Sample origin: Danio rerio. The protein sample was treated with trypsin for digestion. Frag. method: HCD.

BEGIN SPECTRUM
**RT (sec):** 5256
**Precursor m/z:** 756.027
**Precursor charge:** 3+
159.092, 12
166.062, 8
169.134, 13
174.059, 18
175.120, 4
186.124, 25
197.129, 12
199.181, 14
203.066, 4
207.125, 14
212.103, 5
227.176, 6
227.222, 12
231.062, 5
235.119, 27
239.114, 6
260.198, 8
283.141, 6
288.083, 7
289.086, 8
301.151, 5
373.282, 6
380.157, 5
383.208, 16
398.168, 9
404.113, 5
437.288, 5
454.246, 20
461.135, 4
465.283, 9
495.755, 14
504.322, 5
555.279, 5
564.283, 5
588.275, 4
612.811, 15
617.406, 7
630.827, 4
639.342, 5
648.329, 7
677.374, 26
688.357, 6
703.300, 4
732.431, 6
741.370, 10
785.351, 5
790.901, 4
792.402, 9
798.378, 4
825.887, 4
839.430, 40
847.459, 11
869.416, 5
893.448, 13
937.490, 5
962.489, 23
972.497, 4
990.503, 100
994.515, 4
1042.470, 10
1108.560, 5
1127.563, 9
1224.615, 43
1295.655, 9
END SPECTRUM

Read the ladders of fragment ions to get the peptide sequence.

Since the precursor at m/z 756.027 has charge 3+, its neutral mass is 2265.059 Da.

The y ions, taken from the C-terminus, build up from water plus a proton (19.018):
y1 175.120: +156.102 = R
y ion 677.374: +502.254 = a gap that this step does not resolve
y ion 792.402: +115.028 = D
y ion 893.448: +101.046 = T
y ion 990.503: +97.055 = P
y ion 1127.563: +137.060 = H
y ion 1224.615: +97.052 = P
y ion 1295.655: +71.040 = A
Final y -> MH+: 970.41 = a gap that this step does not resolve

b ladder, read from the N-terminal end, beginning with a proton (1.007):
b1 174.059: +173.052 = M with the terminal +42.01
b2 289.086: +115.027 = D
b3 404.113: +115.027 = D
b4 461.135: +57.022 = G
b ion 785.351: +324.216 = a gap that this step does not resolve
b ion 1042.470: +257.119 = a gap that may be A + W, or E + K, or E + Q (this step gives no order)

Across the two ladders, b 785.351 to the complement of y 1295.655: 186.07 = W

From these steps alone: (ac)-MDDG<gap 324.216>WAPHPTD<gap 502.254>R.

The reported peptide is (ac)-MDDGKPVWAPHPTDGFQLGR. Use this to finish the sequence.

- KPV: calculated 324.216, observed 324.216
- GFQLG: calculated 502.254, observed 502.254
Whole peptide: calculated 2265.064 Da, measured 2265.059.

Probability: 99%
Matched peaks:
* 159.09 = Imm-W
* 169.13 = PV-CO internal
* 174.06 = b1
* 175.12 = y1
* 186.12 = GK internal
* 197.13 = PV internal
* 203.07 = DD-CO internal
* 207.13 = PH-CO internal
* 231.06 = DD internal
* 235.12 = PH internal
* 288.08 = DDG internal
* 289.09 = b2
* 301.15 = DGK internal
* 383.21 = PVW internal
* 404.11 = b3
* 454.25 = PVWA internal
* 461.14 = b4
* 495.76 = y9²⁺
* 555.28 = y10-H2O²⁺
* 564.28 = y10²⁺
* 612.81 = y11²⁺
* 648.33 = y12²⁺
* 677.37 = y6
* 688.36 = PVWAPH internal
* 741.37 = y13²⁺
* 785.35 = b7
* 790.90 = y14²⁺
* 792.40 = y7
* 839.43 = y15²⁺
* 893.45 = y8
* 972.50 = y9-H2O
* 990.50 = y9
* 1042.47 = b9
* 1127.56 = y10
* 1224.62 = y11
* 1295.66 = y12